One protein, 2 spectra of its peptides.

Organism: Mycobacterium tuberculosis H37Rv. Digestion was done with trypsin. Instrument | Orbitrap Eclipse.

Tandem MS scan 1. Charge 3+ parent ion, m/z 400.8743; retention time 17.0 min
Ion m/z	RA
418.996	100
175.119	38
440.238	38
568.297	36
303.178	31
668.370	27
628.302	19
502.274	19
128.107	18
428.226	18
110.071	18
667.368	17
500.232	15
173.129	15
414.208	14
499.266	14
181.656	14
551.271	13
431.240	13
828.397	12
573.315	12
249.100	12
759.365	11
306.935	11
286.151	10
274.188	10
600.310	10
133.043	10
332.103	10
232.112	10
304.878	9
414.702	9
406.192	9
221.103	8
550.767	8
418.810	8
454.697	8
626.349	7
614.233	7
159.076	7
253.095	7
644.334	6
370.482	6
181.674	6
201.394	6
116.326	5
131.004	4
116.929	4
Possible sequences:
1. ARAEAEAAQQR (confidence 99%)
Ion assignments:
mz,ion
175.119,y1
303.178,y2
628.302,b6
502.274,y4
428.226,b4
414.208,y3-NH3
499.266,b5
431.240,y3
573.315,y5
286.151,y2-NH3
600.310,a6

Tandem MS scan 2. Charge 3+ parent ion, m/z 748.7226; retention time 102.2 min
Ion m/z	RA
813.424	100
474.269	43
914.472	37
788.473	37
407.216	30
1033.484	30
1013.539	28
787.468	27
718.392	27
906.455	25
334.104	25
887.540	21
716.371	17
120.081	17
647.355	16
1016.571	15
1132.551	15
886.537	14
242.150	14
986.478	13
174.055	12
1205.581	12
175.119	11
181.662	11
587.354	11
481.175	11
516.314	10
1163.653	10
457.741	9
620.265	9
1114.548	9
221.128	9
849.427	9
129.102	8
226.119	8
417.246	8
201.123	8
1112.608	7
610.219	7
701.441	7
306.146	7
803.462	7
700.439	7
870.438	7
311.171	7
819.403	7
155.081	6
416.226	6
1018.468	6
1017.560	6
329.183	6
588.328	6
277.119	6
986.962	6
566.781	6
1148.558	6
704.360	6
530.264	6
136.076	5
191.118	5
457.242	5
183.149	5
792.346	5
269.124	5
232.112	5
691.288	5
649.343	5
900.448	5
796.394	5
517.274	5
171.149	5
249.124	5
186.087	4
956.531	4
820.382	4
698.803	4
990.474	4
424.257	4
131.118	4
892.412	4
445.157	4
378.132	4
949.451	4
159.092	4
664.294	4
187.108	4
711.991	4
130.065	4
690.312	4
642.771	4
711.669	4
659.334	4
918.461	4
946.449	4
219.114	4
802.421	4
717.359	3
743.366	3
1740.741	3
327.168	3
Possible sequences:
1. IQSIFDDVDVVVTPGAATGPSR (confidence 99%)
Ion assignments:
mz,ion
813.424,y9
914.472,y10
407.216,y9++
1033.484,b9
1013.539,y11
716.371,y8
120.081,imm F
1132.551,b10
242.150,b2
175.119,y1
457.741,y10++
1114.548,b10-H2O
226.119,internal PGA
1112.608,y12
311.171,b3-H2O
416.226,y4
329.183,b3
704.360,b6
900.448,b8-H2O
796.394,y9-NH3
517.274,y5
424.257,b4-H2O
445.157,internal DDVD
378.132,internal FDD
918.461,b8
327.168,internal TPGA

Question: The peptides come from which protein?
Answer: Putative amidase AmiB2 (amiB2, P9WQ97).

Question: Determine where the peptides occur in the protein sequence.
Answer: ARAEAEAAQQR (54-64), IQSIFDDVDVVVTPGAATGPSR (359-380).

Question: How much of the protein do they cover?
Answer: The peptides include 33 of the 462 residues of the protein (7%).